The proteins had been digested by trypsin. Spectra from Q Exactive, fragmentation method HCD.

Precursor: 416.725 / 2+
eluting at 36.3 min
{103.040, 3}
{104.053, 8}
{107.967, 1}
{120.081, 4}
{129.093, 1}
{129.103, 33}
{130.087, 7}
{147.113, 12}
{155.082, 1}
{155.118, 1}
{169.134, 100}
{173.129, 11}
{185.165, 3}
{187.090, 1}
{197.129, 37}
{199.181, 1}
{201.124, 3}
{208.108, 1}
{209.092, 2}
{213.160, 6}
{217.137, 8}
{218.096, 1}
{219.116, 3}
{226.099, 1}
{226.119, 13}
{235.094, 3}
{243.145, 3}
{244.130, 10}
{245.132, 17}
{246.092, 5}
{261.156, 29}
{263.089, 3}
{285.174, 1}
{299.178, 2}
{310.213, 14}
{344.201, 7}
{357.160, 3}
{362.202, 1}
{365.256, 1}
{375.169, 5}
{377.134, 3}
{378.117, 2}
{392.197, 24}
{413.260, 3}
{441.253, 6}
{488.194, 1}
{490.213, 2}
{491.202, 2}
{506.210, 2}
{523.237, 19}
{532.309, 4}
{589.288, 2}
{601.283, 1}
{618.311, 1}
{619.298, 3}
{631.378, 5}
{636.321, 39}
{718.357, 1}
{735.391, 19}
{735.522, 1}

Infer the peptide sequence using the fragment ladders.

The precursor has m/z 416.725 and charge 2+, which gives a neutral mass of 831.435 Da.

y ladder, starting at 19.018 for water plus a proton, read from the C-terminus:
y1 147.113: +128.095 = K
y2 261.156: +114.043 = N
y3 392.197: +131.041 = M
y4 523.237: +131.040 = M
y5 636.321: +113.084 = L/I
y6 735.391: +99.070 = V
The whole peptide (MH+) lies 97.05 above the last y ion, matching P

Start at 1.007 (a proton) and follow the b series from the N-terminus:
b2 197.129: +196.122 = tentatively P + V, order unknown
b3 310.213: +113.084 = L/I
b4 441.253: +131.040 = M
Taking water and the last b ion from MH+ leaves 373.18 = a gap of unknown composition

The assignment is PVLMMNK, and calculation gives its mass as 831.435 Da. Telling L from I takes more than these masses.

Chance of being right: 0.99
Annotation: 104.053 -> imm M, 129.103 -> y1-H2O+, 130.087 -> y1-NH3+, 147.113 -> y1+, 169.134 -> a2+, 185.165 -> internal-VL-CO, 197.129 -> b2+, 213.160 -> internal-VL, 217.137 -> internal-LM-CO, 218.096 -> internal-MN-CO, 235.094 -> internal-MM-CO, 243.145 -> y2-H2O+, 244.130 -> y2-NH3+, 245.132 -> internal-LM, 246.092 -> internal-MN, 261.156 -> y2+, 263.089 -> internal-MM, 310.213 -> b3+, 344.201 -> internal-VLM, 375.169 -> y3-NH3+, 377.134 -> internal-MMN, 392.197 -> y3+, 413.260 -> a4+, 441.253 -> b4+, 490.213 -> internal-LMMN, 506.210 -> y4-NH3+, 523.237 -> y4+, 619.298 -> y5-NH3+, 636.321 -> y5+, 718.357 -> y6-NH3+, 735.391 -> y6+